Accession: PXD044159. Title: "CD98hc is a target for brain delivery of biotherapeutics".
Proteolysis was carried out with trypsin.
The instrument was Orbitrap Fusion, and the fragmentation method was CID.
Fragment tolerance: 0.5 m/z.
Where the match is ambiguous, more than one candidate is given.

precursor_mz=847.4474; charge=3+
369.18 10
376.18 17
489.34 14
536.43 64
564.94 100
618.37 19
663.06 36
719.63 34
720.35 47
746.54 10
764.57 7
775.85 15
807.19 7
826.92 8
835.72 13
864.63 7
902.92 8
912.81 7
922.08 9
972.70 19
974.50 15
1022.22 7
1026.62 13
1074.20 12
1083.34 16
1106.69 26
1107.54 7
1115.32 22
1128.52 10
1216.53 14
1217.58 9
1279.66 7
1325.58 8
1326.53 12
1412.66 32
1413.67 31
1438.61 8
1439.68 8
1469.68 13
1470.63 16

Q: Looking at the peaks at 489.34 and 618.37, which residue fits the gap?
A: It works out to 129.03, which fits glutamate (E) (residue mass 129.04).

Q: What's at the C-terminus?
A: Lysine, written K.

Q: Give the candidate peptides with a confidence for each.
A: VLVWVTDGGSSDPVGPPMQELK(+229.16) (99%)

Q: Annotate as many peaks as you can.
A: y1 (376.18); y2 (489.34); y7(2+) (536.43); y8(2+) (564.94); y3 (618.37); y10(2+) (663.06); y11(2+) (720.35); y4 (746.54); y13(2+) (807.19); y14-H2O(2+) (826.92); y14(2+) (835.72); y15(2+) (864.63); y16-H2O(2+) (912.81); y16(2+) (922.08); y17(2+) (972.70); y6 (974.50); y18(2+) (1022.22); b20(2+) (1026.62); b21-H2O(2+) (1074.20); b21(2+) (1083.34); y19(2+) (1115.32); y8 (1128.52); b12 (1216.53); b12 iso1 (1217.58); b14 (1412.66); b14 iso1 (1413.67); b15 (1469.68)

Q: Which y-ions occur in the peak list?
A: y1, y2, y3, y4, y6, y7, y8, y10, y11, y13, y14, y15, y16, y17, y18 and y19.